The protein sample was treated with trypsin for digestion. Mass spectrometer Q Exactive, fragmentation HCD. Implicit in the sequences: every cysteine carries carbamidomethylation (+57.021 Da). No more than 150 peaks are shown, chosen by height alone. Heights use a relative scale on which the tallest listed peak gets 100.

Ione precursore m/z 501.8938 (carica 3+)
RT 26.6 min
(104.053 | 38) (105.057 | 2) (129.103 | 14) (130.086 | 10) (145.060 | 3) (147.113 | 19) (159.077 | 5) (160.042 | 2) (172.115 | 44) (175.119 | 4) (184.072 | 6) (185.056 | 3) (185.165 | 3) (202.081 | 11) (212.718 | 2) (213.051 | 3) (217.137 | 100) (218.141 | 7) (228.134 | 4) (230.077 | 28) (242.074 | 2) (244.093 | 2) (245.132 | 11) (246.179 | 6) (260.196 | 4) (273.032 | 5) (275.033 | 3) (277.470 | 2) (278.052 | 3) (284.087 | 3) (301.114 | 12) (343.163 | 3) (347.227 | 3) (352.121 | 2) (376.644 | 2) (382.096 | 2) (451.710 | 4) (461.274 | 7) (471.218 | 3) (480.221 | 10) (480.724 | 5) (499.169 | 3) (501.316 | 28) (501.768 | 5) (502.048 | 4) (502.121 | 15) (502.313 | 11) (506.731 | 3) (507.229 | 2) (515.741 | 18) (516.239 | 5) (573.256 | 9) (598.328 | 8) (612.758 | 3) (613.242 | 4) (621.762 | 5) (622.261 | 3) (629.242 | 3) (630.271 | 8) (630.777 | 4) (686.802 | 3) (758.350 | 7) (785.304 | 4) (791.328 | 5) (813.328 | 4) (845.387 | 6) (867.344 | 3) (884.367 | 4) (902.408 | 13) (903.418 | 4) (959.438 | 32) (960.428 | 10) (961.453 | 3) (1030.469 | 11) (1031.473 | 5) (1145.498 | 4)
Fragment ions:
104.053: imm M
105.057: imm M isotope
129.103: y1-H2O
130.086: y1-NH3
145.060: int(GS)
147.113: y1
184.072: int(GGS-H2O)
202.081: int(GGS)
217.137: a2
218.141: a2 isotope
228.134: int(IN)
230.077: int(ND)
244.093: int(DAG)
245.132: b2
246.179: y2
301.114: int(NDA)
343.163: int(IND)
347.227: y3
451.710: y8 2+
461.274: y4
471.218: y9-H2O 2+
480.221: y9 2+
480.724: y9 2+ isotope
499.169: int(SCHN)
506.731: y10-H2O 2+
507.229: y10-H2O 2+ isotope
515.741: y10 2+
516.239: y10 2+ isotope
573.256: y11 2+
598.328: y5
621.762: y12-NH3 2+
622.261: y12-NH3 2+ isotope
630.271: y12 2+
630.777: y12 2+ isotope
686.802: y13 2+
758.350: y6
845.387: y7
902.408: y8
903.418: y8 isotope
959.438: y9
1030.469: y10
1031.473: y10 isotope
1145.498: y11
Call: MINDAGGSCHNTVK (99%)
Mods: only the fixed ones | Calculated monoisotopic mass: 1502.6606 Da | Precursor error: -0.7 ppm | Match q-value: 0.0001 | Observed mass: 1502.660 Da | Order not fixed by the main ion series: none